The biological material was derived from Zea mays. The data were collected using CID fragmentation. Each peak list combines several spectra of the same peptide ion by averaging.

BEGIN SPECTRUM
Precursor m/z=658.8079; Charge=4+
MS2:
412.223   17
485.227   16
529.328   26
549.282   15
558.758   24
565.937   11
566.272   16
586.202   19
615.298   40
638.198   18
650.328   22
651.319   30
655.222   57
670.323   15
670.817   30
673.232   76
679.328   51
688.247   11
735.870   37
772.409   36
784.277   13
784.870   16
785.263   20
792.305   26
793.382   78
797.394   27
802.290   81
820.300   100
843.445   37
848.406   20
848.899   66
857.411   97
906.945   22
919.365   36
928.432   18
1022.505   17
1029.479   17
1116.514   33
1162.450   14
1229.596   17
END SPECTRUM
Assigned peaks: {"412.22": "y3", "549.28": "y4", "650.33": "y5", "797.39": "y6", "928.43": "y7", "1029.48": "y8", "1116.51": "y9", "558.76": "y9^2", "1229.60": "y10", "615.30": "y10^2", "679.33": "y11^2", "735.87": "y12^2", "793.38": "y13^2", "857.41": "y14^2", "906.95": "y15^2", "586.20": "b6", "673.23": "b7", "820.30": "b8", "919.37": "b9", "1162.45": "b11", "670.32": "y11-18^2", "670.82": "y11-17^2", "784.87": "y13-17^2", "848.41": "y14-18^2", "848.90": "y14-17^2", "655.22": "b7-18", "802.29": "b8-18", "792.31": "a8", "485.23": "internal QDLQ"}
Ranked matches: {"NPDDSGSFVQDLQISTMFTHHQK": 0.98}
Mods: none
Monoisotopic mass: 2631.2024 Da
Matched intensity: 82%
Source protein: Phospholipase D alpha 1 (PLD1, Q43270)
Organism: Zea mays